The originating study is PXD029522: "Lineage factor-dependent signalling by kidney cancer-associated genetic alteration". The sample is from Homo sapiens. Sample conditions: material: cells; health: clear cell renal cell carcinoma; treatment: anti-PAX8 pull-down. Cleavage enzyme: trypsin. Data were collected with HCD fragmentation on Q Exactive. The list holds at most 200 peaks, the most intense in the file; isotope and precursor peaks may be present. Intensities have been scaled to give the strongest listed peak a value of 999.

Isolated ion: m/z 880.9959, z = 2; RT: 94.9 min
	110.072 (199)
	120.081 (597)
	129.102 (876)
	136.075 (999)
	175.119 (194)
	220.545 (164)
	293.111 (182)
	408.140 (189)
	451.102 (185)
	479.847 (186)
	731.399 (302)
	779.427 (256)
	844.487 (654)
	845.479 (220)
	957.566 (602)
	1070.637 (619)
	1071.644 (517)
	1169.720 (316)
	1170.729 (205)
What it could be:
1. YEDALVLLLTEVLNR [confident]
Mods: none | Elemental formula: C80H133N19O25 | Monoisotopic mass: 1759.9720 Da | Intensity explained: 64% | Protein: Exportin-6 (XPO6, Q96QU8) | Taxon: Homo sapiens | Precursor neutral mass: 1759.977 Da | Stretches of unproven order: Y1-E2, A4-L5, T10-N14
Marked peaks:
ion	m/z
immonium Y	136.08
y7	844.49
y9	1070.64
y8	957.57
y9 iso1	1071.64
y10	1169.72
y6	731.40
y10 iso1	1170.73
y1	175.12
b3	408.14
b2	293.11